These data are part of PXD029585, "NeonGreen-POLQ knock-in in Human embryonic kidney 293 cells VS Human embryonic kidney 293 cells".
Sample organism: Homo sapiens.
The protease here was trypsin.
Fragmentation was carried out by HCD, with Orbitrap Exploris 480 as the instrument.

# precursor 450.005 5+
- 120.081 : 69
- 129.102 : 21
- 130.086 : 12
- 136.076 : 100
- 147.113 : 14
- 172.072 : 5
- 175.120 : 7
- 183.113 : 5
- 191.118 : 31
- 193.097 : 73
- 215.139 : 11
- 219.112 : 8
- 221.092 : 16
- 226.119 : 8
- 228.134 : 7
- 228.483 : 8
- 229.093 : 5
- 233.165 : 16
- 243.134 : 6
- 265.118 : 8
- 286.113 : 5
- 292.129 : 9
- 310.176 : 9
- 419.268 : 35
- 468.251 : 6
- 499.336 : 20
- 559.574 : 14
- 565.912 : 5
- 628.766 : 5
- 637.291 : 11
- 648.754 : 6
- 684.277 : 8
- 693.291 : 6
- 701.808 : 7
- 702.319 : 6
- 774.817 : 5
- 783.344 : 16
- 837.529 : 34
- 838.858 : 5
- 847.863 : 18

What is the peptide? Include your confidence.
GYAFIEYEHERDMHSAYK (99%)

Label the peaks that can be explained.
* 136.076 = Imm-Y
* 193.097 = a2
* 120.081 = Imm-F
* 191.118 = internal AF-CO
* 129.102 = y1-H2O
* 847.863 = y13^2+
* 783.344 = y12^2+
* 221.092 = b2
* 147.113 = y1
* 130.086 = y1-NH3
* 637.291 = y10^2+
* 215.139 = internal IE-CO
* 292.129 = b3
* 310.176 = y2
* 219.112 = internal AF
* 701.808 = y11^2+
* 243.134 = internal IE
* 838.858 = y13-H2O^2+